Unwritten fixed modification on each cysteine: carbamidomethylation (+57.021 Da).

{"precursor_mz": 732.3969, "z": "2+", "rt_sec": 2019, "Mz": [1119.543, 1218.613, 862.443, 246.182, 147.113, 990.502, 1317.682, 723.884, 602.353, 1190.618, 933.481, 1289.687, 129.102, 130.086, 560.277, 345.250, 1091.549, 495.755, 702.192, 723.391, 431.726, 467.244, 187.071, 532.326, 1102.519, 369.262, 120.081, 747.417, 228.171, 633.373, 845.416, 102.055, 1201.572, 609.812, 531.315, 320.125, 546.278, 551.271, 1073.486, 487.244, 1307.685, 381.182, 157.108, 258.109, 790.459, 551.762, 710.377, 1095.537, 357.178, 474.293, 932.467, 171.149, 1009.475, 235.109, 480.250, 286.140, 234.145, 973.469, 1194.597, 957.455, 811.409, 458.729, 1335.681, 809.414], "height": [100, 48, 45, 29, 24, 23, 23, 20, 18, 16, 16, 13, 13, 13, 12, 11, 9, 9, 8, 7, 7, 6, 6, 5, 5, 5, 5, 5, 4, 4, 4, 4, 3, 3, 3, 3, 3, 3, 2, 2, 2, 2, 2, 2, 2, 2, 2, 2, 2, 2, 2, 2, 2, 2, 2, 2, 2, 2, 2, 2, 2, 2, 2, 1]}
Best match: RLVYTNDAGEVVK
Estimated confidence: near certain, 99%
Molecular formula: C64H106N18O21
Calculated mass: 1462.7780 Da
Precursor error: +0.9 ppm
Explained intensity: 92%
Bonds covered: 12 of 12
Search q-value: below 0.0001
Explained peaks:
| m/z | ion |
|---|---|
| 102.06 | Imm-E |
| 129.10 | y1-H2O |
| 130.09 | y1-NH3 |
| 147.11 | y1 |
| 187.07 | int(DA) |
| 228.17 | y2-H2O |
| 246.18 | y2 |
| 258.11 | int(AGE) |
| 286.14 | int(GEV) |
| 345.25 | y3 |
| 357.18 | int(AGEV) |
| 369.26 | b3 |
| 431.73 | b7++ |
| 458.73 | b8-NH3++ |
| 467.24 | b8++ |
| 474.29 | y4 |
| 487.24 | b9-NH3++ |
| 495.76 | b9++ |
| 531.32 | y5 |
| 532.33 | b4 |
| 551.27 | b10-H2O++ |
| 551.76 | b10-NH3++ |
| 560.28 | b10++ |
| 602.35 | y6 |
| 609.81 | b11++ |
| 633.37 | b5 |
| 723.39 | precursor-H2O++ |
| 723.88 | precursor-NH3++ |
| 747.42 | b6 |
| 845.42 | b7-NH3 |
| 862.44 | b7 |
| 932.47 | y9 |
| 933.48 | b8 |
| 973.47 | b9-NH3 |
| 990.50 | b9 |
| 1091.55 | a10 |
| 1095.54 | y10 |
| 1102.52 | b10-NH3 |
| 1119.54 | b10 |
| 1190.62 | a11 |
| 1194.60 | y11 |
| 1218.61 | b11 |
| 1289.69 | y12-H2O |
| 1307.69 | y12 |
| 1317.68 | b12 |
Probable second peptide in the scan: FDGADM[Oxidation]TEVVM[Oxidation]SK, 2+, precursor 731.32. Ions: y2 234.15, b3 320.13, y3 381.18, y4 480.25, y7 809.41

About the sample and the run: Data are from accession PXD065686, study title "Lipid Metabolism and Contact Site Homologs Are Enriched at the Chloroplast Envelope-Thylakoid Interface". Sample organism: Lathyrus oleraceus. The sample: material: chloroplast membrane fraction; extract: sucrose gradient membrane fraction, in-gel tryptic digest. The protease used was trypsin. The measurements were made on Orbitrap Eclipse.